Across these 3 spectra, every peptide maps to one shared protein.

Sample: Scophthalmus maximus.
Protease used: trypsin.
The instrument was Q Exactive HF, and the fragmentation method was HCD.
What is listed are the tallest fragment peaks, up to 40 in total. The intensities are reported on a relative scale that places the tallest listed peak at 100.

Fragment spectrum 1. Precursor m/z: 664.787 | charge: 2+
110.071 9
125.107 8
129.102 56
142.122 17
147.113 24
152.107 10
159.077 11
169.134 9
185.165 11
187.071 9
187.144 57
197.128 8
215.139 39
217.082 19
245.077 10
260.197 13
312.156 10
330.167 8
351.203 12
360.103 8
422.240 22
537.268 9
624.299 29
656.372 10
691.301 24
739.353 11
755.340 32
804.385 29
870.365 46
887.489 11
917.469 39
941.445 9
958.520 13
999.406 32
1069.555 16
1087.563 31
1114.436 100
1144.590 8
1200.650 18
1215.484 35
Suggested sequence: LTDEDMSDAGFK
Probability correct: 0.99
Ions assigned:
110.071 9 none
125.107 8 none
129.102 56 y_1-H2O
142.122 17 none
147.113 24 y_1
152.107 10 none
159.077 11 int DA-CO
169.134 9 none
185.165 11 none
187.071 9 int DA
187.144 57 a_2
197.128 8 b_2-H2O
215.139 39 b_2
217.082 19 int TD
245.077 10 int DE
260.197 13 none
312.156 10 b_3-H2O
330.167 8 b_3
351.203 12 y_3
360.103 8 int DED
422.240 22 y_4
537.268 9 y_5
624.299 29 y_6
656.372 10 none
691.301 24 none
739.353 11 none
755.340 32 y_7
804.385 29 none
870.365 46 y_8
887.489 11 none
917.469 39 none
941.445 9 none
958.520 13 none
999.406 32 y_9
1069.555 16 none
1087.563 31 none
1114.436 100 y_10
1144.590 8 none
1200.650 18 none
1215.484 35 y_11
Probable second peptide in the scan: KLEAANAELELK [z=2] - 260.197 is y_2, 887.489 is y_8, 958.520 is y_9, 1069.555 is b_10, 1087.563 is y_10, 1200.650 is y_11

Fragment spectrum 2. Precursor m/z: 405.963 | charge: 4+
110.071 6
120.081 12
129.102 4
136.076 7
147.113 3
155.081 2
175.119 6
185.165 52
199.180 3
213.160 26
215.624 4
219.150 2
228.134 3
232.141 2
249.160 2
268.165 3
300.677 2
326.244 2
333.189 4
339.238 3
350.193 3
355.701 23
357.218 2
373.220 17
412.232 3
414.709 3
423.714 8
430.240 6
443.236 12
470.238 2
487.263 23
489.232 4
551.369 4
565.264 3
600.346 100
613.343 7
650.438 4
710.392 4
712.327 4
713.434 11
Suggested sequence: VGHTNISHMLTPTGR
Probability correct: 0.99
Ions assigned:
110.071 6 imm. H
120.081 12 none
129.102 4 a_2
136.076 7 none
147.113 3 none
155.081 2 none
175.119 6 y_1
185.165 52 none
199.180 3 none
213.160 26 none
215.624 4 y_4(2+)
219.150 2 none
228.134 3 none
232.141 2 y_2
249.160 2 none
268.165 3 none
300.677 2 none
326.244 2 none
333.189 4 y_3
339.238 3 none
350.193 3 none
355.701 23 none
357.218 2 none
373.220 17 none
412.232 3 y_4-H2O
414.709 3 b_8-H2O(2+)
423.714 8 b_8(2+)
430.240 6 y_4
443.236 12 y_12(3+)
470.238 2 none
487.263 23 none
489.232 4 b_9(2+)
551.369 4 none
565.264 3 none
600.346 100 none
613.343 7 none
650.438 4 none
710.392 4 none
712.327 4 none
713.434 11 none

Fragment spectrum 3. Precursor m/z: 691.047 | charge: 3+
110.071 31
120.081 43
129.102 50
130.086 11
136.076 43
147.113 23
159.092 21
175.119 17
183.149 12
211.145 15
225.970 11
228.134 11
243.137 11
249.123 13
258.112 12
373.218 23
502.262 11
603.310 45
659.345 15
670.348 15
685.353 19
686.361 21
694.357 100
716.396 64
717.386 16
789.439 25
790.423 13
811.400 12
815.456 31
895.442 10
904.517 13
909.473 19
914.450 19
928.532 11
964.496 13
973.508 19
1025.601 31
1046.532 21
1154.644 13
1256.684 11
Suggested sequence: KYPAMVVQEPLVLTEPTR
Probability correct: 0.99
Ions assigned:
110.071 31 none
120.081 43 none
129.102 50 none
130.086 11 none
136.076 43 imm. Y
147.113 23 none
159.092 21 none
175.119 17 y_1
183.149 12 none
211.145 15 none
225.970 11 none
228.134 11 none
243.137 11 none
249.123 13 none
258.112 12 none
373.218 23 y_3
502.262 11 y_4
603.310 45 y_5
659.345 15 none
670.348 15 none
685.353 19 none
686.361 21 none
694.357 100 none
716.396 64 y_6
717.386 16 none
789.439 25 b_7
790.423 13 none
811.400 12 none
815.456 31 y_7
895.442 10 none
904.517 13 none
909.473 19 none
914.450 19 none
928.532 11 y_8
964.496 13 none
973.508 19 none
1025.601 31 y_9
1046.532 21 b_9
1154.644 13 y_10
1256.684 11 b_11

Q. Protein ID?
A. Dimethylglycine dehydrogenase, mitochondrial (DMGDH, A0A2U9B9R3).

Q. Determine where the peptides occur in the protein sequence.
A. VGHTNISHMLTPTGR (567-581), LTDEDMSDAGFK (649-660), KYPAMVVQEPLVLTEPTR (842-859).

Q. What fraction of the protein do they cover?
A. Covered: 45 of 870 residues = 5%.